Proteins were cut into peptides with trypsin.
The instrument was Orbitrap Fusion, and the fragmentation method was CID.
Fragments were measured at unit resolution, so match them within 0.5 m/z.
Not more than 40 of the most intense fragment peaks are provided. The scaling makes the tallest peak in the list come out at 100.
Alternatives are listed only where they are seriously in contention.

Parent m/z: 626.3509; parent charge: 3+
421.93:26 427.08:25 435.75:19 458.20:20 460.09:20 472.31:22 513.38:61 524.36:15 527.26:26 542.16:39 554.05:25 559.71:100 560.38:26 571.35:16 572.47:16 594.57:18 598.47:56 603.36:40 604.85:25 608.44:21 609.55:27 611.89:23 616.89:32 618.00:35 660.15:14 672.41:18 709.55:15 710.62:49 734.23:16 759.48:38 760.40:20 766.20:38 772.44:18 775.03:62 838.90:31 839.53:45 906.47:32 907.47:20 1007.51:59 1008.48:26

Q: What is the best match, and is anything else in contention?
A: SLKEGQKVTFEAVQGQK (0.99)

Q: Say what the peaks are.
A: 460.09: y4, 759.48: y7, 906.47: y8, 1007.51: y9, 554.05: y10^2, 618.00: y11^2, 710.62: y13^2, 775.03: y14^2, 838.90: y15^2, 458.20: b4, 435.75: b8^2, 660.15: b12^2, 709.55: b13^2, 559.71: b10^2 or y15^3, 760.40: y7+i, 907.47: y8+i, 1008.48: y9+i

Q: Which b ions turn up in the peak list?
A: b4, b8, b12 and b13.

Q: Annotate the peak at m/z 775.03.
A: The ion observed at m/z 775.03 is y14^2. It represents the last 14 residues (EGQKVTFEAVQGQK), charge 2+.

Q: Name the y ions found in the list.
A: y4, y7, y8, y9, y10, y11, y13, y14 and y15.